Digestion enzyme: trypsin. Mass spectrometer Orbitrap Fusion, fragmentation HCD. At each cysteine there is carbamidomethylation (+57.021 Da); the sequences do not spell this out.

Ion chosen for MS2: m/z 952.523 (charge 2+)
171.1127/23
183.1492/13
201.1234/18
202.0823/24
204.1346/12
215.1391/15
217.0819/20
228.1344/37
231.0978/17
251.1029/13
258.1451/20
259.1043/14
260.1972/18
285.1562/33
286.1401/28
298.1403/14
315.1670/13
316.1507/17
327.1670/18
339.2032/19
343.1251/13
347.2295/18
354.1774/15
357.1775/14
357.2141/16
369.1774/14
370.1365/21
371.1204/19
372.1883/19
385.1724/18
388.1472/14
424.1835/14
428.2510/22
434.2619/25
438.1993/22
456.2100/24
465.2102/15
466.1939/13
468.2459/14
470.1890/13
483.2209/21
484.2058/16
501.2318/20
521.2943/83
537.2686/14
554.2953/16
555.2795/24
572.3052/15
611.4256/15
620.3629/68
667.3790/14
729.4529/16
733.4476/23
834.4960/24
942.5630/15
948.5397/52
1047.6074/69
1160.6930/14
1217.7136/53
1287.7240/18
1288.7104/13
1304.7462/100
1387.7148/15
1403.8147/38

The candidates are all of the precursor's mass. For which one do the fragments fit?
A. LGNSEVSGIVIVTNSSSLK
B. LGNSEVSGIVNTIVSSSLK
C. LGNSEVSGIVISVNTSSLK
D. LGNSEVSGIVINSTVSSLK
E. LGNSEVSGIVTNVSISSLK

Answer: B
b and y ion matches: 14 for A, 17 for B, 13 for C, 13 for D and 14 for E.

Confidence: 99%
Peak labels: 171.11 is b2, 201.12 is SL internal, 202.08 is NS internal, 215.14 is TI internal, 217.08 is SE internal, 258.15 is SGI internal, 259.10 is GNS internal, 260.20 is y2, 285.16 is b3, 298.14 is SEV-H2O internal, 315.17 is VNT internal, 316.15 is SEV internal, 347.23 is y3, 354.18 is b4-H2O, 357.21 is VSGI internal, 372.19 is b4, 388.15 is GNSE internal, 428.25 is IVNT internal, 434.26 is y4, 483.22 is b5-H2O, 484.21 is b5-NH3, 501.23 is b5, 521.29 is y5, 620.36 is y6, 733.45 is y7, 834.50 is y8, 948.54 is y9, 1047.61 is y10, 1160.69 is y11, 1217.71 is y12, 1287.72 is y13-NH3, 1304.75 is y13, 1403.81 is y14